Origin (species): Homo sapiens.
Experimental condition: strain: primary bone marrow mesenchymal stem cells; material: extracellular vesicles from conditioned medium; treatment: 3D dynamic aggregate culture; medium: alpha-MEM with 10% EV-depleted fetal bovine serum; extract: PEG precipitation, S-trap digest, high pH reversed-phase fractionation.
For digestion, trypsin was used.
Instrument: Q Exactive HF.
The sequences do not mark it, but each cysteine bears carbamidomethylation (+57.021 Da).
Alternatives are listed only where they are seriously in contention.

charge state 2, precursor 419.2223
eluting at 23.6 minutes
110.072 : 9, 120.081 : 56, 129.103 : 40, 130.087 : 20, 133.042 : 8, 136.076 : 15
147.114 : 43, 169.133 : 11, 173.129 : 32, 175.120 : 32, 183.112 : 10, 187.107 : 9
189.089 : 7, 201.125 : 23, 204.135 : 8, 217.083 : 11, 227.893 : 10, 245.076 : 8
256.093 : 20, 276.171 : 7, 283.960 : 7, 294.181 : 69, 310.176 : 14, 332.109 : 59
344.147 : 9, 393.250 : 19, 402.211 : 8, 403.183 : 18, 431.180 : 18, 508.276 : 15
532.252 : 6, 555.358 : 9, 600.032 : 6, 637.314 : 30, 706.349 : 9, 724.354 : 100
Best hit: LSEDVFK
Confidence: high
Formula: C38H60N8O13
Theoretical neutral mass: 836.4280 Da
Bond coverage: 6 of 6
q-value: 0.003
Taxon: Homo sapiens
Measured neutral mass: 836.430 Da
Specificity: one end was not made by the enzyme
Matched peaks: 120.081 [imm(F)], 129.103 [y1-H2O], 130.087 [y1-NH3], 147.114 [y1], 173.129 [a2], 183.112 [b2-H2O], 189.089 [int(SE-CO)], 201.125 [b2], 217.083 [int(SE)], 245.076 [int(ED)], 276.171 [y2-H2O], 294.181 [y2], 332.109 [int(SED)], 344.147 [int(EDV)], 393.250 [y3], 431.180 [int(SEDV)], 508.276 [y4], 637.314 [y5], 706.349 [y6-H2O], 724.354 [y6]